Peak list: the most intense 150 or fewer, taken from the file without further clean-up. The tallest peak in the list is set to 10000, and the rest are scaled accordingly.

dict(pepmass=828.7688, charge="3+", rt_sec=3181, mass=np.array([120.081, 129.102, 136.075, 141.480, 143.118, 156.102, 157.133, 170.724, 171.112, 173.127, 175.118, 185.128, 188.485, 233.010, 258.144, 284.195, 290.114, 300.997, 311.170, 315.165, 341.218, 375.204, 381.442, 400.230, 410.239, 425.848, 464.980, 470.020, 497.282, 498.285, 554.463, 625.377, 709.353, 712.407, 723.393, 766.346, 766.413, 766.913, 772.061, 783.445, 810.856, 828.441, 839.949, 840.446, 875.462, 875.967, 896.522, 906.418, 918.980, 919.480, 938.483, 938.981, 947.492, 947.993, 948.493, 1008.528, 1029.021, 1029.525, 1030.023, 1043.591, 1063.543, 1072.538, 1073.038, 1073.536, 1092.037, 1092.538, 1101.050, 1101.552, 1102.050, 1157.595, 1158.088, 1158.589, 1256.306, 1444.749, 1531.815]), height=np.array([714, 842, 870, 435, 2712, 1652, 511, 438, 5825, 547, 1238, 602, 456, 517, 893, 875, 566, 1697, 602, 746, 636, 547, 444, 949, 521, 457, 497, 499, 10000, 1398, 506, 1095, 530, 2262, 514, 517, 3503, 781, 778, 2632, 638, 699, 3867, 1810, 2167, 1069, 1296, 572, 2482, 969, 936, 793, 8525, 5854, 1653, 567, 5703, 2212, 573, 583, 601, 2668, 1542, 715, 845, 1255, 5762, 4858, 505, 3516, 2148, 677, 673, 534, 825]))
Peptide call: VALGSYGSAFSSK(lac)NFLASKPPQR
Match confidence: 0.80
Measured neutral mass: 2483.285 Da
Identified fragments:
120.081	immonium F
136.075	immonium Y
143.118	a2
157.133	internal-AL-CO
171.112	b2
175.118	y1
185.128	internal-AL
258.144	internal-LGS
284.195	b3
315.165	internal-K(lac)N
341.218	b4
375.204	internal-NFL
400.230	y3
410.239	b5-H2O
497.282	y4
498.285	y4 M+1
625.377	y5
712.407	y6
766.413	y13²⁺
766.913	y13²⁺ M+1
772.061	y21³⁺
783.445	y7
839.949	y14²⁺
840.446	y14²⁺ M+1
875.462	y15²⁺
875.967	y15²⁺ M+1
896.522	y8
918.980	y16²⁺
919.480	y16²⁺ M+1
938.483	y17-H2O²⁺
938.981	y17-H2O²⁺ M+1
947.492	y17²⁺
947.993	y17²⁺ M+1
948.493	y17²⁺ M+2
1029.021	y18²⁺
1029.525	y18²⁺ M+1
1030.023	y18²⁺ M+2
1043.591	y9
1063.543	y19-H2O²⁺
1072.538	y19²⁺
1073.038	y19²⁺ M+1
1073.536	y19²⁺ M+2
1092.037	y20-H2O²⁺
1092.538	y20-NH3²⁺
1101.050	y20²⁺
1101.552	y20²⁺ M+1
1102.050	y20²⁺ M+2
1157.595	y21²⁺
1158.088	y21²⁺ M+1
1158.589	y21²⁺ M+2
1531.815	y13

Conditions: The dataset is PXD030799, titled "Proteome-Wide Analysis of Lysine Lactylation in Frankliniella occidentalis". The material is from Frankliniella sp. BIOUG14947-G11. Sample details: material: whole insect; extract: anti-lactyllysine immunoaffinity enrichment. Proteins were digested with trypsin. Recorded with HCD fragmentation (instrument: Q Exactive HF).